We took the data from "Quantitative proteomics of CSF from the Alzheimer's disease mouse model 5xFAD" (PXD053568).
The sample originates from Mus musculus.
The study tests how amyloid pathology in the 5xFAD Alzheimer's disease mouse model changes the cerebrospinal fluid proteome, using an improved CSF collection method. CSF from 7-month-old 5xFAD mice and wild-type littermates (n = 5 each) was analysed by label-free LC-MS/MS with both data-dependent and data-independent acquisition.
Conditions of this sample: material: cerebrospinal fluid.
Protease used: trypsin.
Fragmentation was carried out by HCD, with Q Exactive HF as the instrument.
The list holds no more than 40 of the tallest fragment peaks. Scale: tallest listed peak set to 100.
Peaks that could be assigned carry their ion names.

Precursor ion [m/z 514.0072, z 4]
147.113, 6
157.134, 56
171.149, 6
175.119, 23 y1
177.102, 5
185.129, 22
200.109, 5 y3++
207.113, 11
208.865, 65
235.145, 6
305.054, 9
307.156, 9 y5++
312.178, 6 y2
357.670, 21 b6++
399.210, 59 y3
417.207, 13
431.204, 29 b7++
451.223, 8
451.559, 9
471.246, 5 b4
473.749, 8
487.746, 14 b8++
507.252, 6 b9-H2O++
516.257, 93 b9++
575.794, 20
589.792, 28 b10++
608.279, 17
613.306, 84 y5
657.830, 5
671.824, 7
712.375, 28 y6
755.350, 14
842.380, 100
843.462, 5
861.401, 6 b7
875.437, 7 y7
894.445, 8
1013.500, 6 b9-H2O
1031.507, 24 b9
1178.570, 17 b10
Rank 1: HPVHQDFLGFYVVDSHR
P(correct): 0.99
Other possibilities: none
Mods: none | Chemical formula: C95H133N27O25 | Theoretical neutral mass: 2051.9966 Da | Error: +1.5 ppm | Explained intensity: 54% | Source protein: Inter-alpha-trypsin inhibitor heavy chain H3 (Itih3, Q61704) | Position in protein: 784-800 | Organism: Mus musculus | Observed mass: 2052.000 Da | Order taken from the database: H1-H4, Q5-D6, V13-D14